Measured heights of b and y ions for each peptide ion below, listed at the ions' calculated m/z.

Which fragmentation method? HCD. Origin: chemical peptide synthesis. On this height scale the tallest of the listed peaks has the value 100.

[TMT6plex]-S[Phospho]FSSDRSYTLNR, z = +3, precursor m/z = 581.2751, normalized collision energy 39
175.1190 100 y1
289.1619 10 y2
397.1686 12 b1
402.2459 16 y3
455.2487 67 y7^2
503.2936 33 y4
512.7621 4 y8^2
556.2782 5 y9^2
599.7942 15 y10^2
666.3569 22 y5
673.3284 11 y11^2
727.3317 5 b10^2
753.3890 50 y6

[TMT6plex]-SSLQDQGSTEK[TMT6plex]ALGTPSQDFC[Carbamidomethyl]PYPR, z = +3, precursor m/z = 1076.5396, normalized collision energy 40
175.1190 23 y1
272.1717 22 y2
317.2022 29 b1
404.2343 36 b2
517.3184 28 b3
532.2878 27 y4
645.3769 27 b4
692.3185 12 y5
760.4039 70 b5
810.4357 32 b11^2
839.3868 100 y6
845.9542 25 b12^2
888.4624 21 b6
902.4963 11 b13^2
931.0070 17 b14^2
945.4839 13 b7
954.4138 13 y7
981.5308 13 b15^2
983.5063 9 y15^2
1032.5159 8 b8
1082.4724 6 y8
1133.5636 7 b9
1169.5044 7 y9
1195.1160 10 b19^2
1262.6062 12 b10
1266.5571 45 y10
1424.6263 24 y12
1537.7104 8 y13

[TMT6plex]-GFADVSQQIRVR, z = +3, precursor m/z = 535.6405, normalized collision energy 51
175.1190 53 y1
215.6479 1 y3^2
272.1899 1 y4^2
274.1874 16 y2
287.1917 29 b1
430.2885 2 y3
434.2601 46 b2
443.7645 2 y7^2
493.2987 3 y8^2
505.2972 29 b3
543.3726 2 y4
620.3242 100 b4
671.4311 1 y5
719.3926 5 b5
799.4897 1 y6
806.4246 3 b6
886.5217 2 y7

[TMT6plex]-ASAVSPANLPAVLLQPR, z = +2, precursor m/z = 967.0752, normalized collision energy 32
175.1190 4 y1
272.1717 22 y2
301.2073 36 b1
388.2393 27 b2
400.2303 8 y3
459.2765 69 b3
513.3143 7 y4
558.3448 99 b4
626.3984 11 y5
644.8904 3 y12^2
645.3769 100 b5
688.4064 2 y13^2
725.4669 3 y6
742.4297 1 b6
796.5040 3 y7
813.4668 8 b7
893.5567 56 y8
927.5097 27 b8
1006.6407 13 y9
1040.5938 42 b9
1120.6837 9 y10
1191.7208 7 y11
1208.6836 5 b11
1288.7736 79 y12
1307.7521 8 b12
1375.8057 64 y13
1420.8362 4 b13
1474.8740 20 y14
1533.9202 4 b14
1545.9111 10 y15
1632.9431 17 y16
1661.9788 4 b15
1759.0315 1 b16

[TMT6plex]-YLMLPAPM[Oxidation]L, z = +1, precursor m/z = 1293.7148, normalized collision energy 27
376.1901 18 y3
393.2336 5 b1
506.3176 9 b2
544.2800 20 y5
637.3581 31 b3
657.3640 6 y6
750.4421 100 b4
847.4949 4 b5
901.4886 3 y8
918.5320 46 b6
1162.6202 3 b8

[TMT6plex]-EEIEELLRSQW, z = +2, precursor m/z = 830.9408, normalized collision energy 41
205.0972 5 y1
333.1557 2 y2
359.2128 29 b1
420.1878 1 y3
488.2554 55 b2
576.2889 8 y4
601.3395 29 b3
621.3506 13 b8^2
664.8666 4 b9^2
689.3729 8 y5
728.8959 6 b10^2
730.3821 52 b4
802.4570 20 y6
859.4246 100 b5
931.4996 18 y7
972.5087 43 b6
1060.5422 12 y8
1085.5928 11 b7
1173.6262 15 y9
1302.6688 16 y10

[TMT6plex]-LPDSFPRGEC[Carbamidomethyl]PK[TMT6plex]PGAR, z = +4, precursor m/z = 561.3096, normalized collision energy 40
175.1190 40 y1
200.6188 1 y4^2
303.1775 2 y3
343.2543 57 b1
400.2303 22 y4
427.7741 10 y6^2
440.3070 1 b2
485.2680 8 y11^3
507.7894 10 y7^2
521.7978 3 b7^2
534.2908 2 y12^3
555.3340 86 b3
563.3015 100 y13^3
572.3107 2 y8^2
600.8215 24 y9^2
614.8298 6 b9^2
615.0027 16 b12^3
633.9948 46 y15^3
642.3660 30 b4
647.3536 1 b13^3
666.3608 6 b14^3
690.0399 6 b15^3
694.8452 5 b10^2
727.3984 5 y11^2
789.4344 10 b5
844.4486 13 y13^2
854.5410 4 y6
901.9621 5 y14^2
950.4885 17 y15^2
1200.6356 2 y9

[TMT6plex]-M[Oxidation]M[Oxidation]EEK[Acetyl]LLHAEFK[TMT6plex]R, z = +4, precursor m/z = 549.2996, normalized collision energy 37
175.1190 7 y1
339.5328 18 y6^3
340.2263 6 y3^2
377.2056 8 b1
404.7476 4 y4^2
414.9222 3 y8^3
440.2661 31 y5^2
471.6240 6 y9^3
476.7195 2 b5^2
508.7956 100 y6^2
514.6382 1 y10^3
524.2410 4 b2
565.3376 90 y7^2
621.8796 72 y8^2
653.2836 4 b3
679.4453 2 y3
706.9324 26 y9^2
771.4537 6 y10^2
782.3262 4 b4
808.4879 1 y4
835.9750 1 y11^2
879.5250 4 y5
952.4317 5 b5
1065.5157 2 b6

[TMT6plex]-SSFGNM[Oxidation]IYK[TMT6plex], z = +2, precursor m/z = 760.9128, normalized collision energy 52
317.2022 100 b1
376.2757 38 y1
404.2343 84 b2
539.3391 34 y2
551.3027 31 b3
608.3242 48 b4
652.4232 6 y3
722.3671 58 b5

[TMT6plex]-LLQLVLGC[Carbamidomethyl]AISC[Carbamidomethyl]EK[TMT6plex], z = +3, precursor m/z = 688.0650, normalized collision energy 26
333.1781 8 y3^2
343.2543 1 b1
376.2757 25 y1
376.6942 12 y4^2
433.2362 6 y5^2
456.3383 2 b2
468.7547 5 y6^2
505.3183 29 y2
548.7701 4 y7^2
577.2808 3 y8^2
584.3969 6 b3
633.8228 5 y9^2
665.3490 37 y3
697.4810 19 b4
752.3810 100 y4
796.5494 46 b5
865.4651 25 y5
909.6335 22 b6
936.5022 9 y6
966.6549 11 b7
1096.5328 4 y7
1126.6855 7 b8
1153.5543 11 y8
1197.7227 21 b9
1266.6383 4 y9
1310.8068 6 b10
1397.8387 2 b11

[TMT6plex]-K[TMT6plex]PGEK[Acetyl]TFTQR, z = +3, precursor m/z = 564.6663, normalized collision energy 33
175.1190 41 y1
294.2177 100 b1^2
303.1775 5 y2
342.7441 4 b2^2
371.2548 5 b3^2
404.2252 5 y3
435.7761 27 b4^2
520.8289 23 b5^2
551.2936 10 y4
553.2855 55 y9^2
571.3527 39 b6^2
587.4281 33 b1
644.8869 29 b7^2
652.3413 14 y5
695.4108 23 b8^2
759.4401 22 b9^2
822.4468 11 y6
1008.5109 5 y8
1105.5636 39 y9